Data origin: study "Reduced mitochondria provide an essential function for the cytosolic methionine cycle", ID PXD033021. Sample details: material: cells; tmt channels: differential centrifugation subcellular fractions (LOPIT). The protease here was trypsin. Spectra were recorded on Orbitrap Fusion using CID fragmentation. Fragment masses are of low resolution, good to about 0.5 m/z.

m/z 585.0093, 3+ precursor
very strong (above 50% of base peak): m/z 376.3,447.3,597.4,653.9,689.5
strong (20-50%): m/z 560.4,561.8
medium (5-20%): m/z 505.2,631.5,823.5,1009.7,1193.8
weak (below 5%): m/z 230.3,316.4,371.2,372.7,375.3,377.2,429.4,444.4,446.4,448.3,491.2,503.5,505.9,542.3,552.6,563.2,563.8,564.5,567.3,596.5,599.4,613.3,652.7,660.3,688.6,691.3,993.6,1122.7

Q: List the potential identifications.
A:
- (+229.16)-MGLEYWLALAK(+229.16), probability 99%

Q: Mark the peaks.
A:
m/z 376.3: y1+
m/z 447.3: y2+
m/z 560.4: y3+
m/z 631.5: y4+
m/z 660.3: b4+
m/z 823.5: b5+
m/z 1009.7: b6+
m/z 505.2: b6++
m/z 1122.7: b7+
m/z 561.8: b7++
m/z 1193.8: b8+
m/z 597.4: b8++
m/z 653.9: b9++
m/z 689.5: b10++
m/z 429.4: y2-H2O+
m/z 503.5: a3+
m/z 377.2: y1+ isotope
m/z 448.3: y2+ isotope

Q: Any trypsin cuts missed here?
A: It has none.

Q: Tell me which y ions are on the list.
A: y1, y2, y3 and y4.

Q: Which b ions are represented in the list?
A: b4, b5, b6, b7, b8, b9 and b10.